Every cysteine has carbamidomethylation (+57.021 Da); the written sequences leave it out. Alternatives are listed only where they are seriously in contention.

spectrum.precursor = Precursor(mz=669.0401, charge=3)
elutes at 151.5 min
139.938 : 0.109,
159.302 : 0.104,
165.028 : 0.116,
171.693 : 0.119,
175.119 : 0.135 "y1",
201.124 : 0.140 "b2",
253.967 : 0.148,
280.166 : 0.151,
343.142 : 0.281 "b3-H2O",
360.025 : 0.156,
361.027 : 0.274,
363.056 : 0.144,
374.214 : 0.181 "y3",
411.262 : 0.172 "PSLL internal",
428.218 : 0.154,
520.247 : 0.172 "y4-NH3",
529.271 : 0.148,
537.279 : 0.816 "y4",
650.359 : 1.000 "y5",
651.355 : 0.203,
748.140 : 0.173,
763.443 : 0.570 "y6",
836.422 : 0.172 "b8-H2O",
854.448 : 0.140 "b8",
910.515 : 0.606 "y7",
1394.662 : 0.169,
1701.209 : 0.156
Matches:
1) ISCPVPSLLQFLLYAQR: 90%
Modifications: only the fixed ones
Bonds covered: 8 of 16
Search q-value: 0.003
From protein: Sortilin-related receptor (NEMVEDRAFT_v1g240569, A7RTH9)
Organism: Nematostella vectensis
Stretches of unproven order: I1-S2, C3-L8, L9-Q10, A15-Q16

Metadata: Source species: Nematostella vectensis. The peptides result from digestion with trypsin. The mass spectrometer used was Q Exactive, with HCD as the fragmentation method.